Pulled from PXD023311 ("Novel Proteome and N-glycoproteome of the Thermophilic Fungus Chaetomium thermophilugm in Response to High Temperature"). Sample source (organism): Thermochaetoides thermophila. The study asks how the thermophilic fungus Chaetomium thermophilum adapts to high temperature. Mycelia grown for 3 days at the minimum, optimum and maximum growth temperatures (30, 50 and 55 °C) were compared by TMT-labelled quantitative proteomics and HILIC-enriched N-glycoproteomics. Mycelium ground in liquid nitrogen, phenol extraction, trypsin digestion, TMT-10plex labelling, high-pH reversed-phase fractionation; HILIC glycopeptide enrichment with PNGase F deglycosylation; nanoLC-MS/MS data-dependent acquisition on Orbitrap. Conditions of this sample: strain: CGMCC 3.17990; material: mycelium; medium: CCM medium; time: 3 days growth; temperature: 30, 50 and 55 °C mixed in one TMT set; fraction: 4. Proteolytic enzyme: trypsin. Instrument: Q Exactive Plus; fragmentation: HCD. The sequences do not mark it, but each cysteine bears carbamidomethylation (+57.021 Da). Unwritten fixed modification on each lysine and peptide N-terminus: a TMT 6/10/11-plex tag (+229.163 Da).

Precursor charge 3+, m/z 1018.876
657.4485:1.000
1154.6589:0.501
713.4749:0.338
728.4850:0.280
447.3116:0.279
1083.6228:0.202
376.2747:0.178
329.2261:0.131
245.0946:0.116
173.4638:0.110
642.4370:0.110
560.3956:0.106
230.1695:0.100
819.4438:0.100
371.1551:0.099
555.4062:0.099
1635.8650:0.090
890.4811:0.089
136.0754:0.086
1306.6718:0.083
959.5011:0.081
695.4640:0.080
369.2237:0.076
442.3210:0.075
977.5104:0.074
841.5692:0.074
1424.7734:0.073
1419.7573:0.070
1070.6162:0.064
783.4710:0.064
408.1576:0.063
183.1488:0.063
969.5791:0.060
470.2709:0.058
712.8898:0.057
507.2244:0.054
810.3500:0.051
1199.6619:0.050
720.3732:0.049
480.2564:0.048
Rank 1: EYPTVASLSELPNPQETSVSIITPPR
Est. probability: 0.99
Alternatives: none
Molecular formula: C133[13C]4H221N32[15N]O45; Calculated monoisotopic mass: 3053.6124 Da; Intensity explained: 25%; Organism: Chaetomium thermophilum; Stretches of unproven order: E1-T4, L8-E10, P12-N13, P14-Q15, S18-V19, S20-I22, P24-R26
Ions assigned: 136.0754 (Imm-Y), 230.1695 (whole tag), 369.2237 (y3), 470.2709 (y4), 712.8898 (y13++), 720.3732 (b4), 783.4710 (y7), 819.4438 (b5), 890.4811 (b6), 959.5011 (b7-H2O), 969.5791 (y9), 977.5104 (b7), 1070.6162 (y10), 1199.6619 (y11), 1306.6718 (b10), 1419.7573 (b11), 1424.7734 (y13), 1635.8650 (y15)